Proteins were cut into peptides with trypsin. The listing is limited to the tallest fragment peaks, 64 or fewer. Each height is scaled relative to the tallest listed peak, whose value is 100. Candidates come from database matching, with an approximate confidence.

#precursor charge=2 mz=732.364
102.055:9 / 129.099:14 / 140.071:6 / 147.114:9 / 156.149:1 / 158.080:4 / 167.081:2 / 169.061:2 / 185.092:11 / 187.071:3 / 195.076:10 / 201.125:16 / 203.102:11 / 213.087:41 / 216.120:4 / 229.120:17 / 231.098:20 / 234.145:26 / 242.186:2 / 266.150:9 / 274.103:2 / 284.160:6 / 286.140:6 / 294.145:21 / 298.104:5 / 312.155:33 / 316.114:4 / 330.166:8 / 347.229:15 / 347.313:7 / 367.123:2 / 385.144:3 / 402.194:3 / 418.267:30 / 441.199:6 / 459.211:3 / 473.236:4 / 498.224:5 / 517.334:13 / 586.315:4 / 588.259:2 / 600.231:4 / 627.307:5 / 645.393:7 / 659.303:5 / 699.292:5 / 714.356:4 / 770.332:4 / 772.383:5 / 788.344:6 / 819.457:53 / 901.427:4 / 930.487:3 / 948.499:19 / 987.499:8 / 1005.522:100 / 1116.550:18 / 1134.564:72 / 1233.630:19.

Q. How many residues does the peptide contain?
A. Length: 14 residues.

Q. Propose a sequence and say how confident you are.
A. ETVEGESSQVALSK, confident, 99%

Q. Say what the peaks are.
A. a1 102.055; y1 147.114; EG-H2O internal 169.061; EG internal 187.071; TV internal 201.125; a2 203.102; b2-H2O 213.087; VE internal 229.120; b2 231.098; y2 234.145; GES internal 274.103; VEG internal 286.140; EGE-H2O internal 298.104; b3-H2O 312.155; EGE internal 316.114; b3 330.166; y3 347.229; y4 418.267; b4-H2O 441.199; b4 459.211; b5-H2O 498.224; y5 517.334; y6 645.393; y8 819.457; y9-H2O 930.487; y9 948.499; y10 1005.522; y11-H2O 1116.550; y11 1134.564; y12 1233.630

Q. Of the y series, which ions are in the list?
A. y1, y2, y3, y4, y5, y6, y8, y9, y10, y11 and y12.

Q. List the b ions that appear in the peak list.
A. b2, b3 and b4.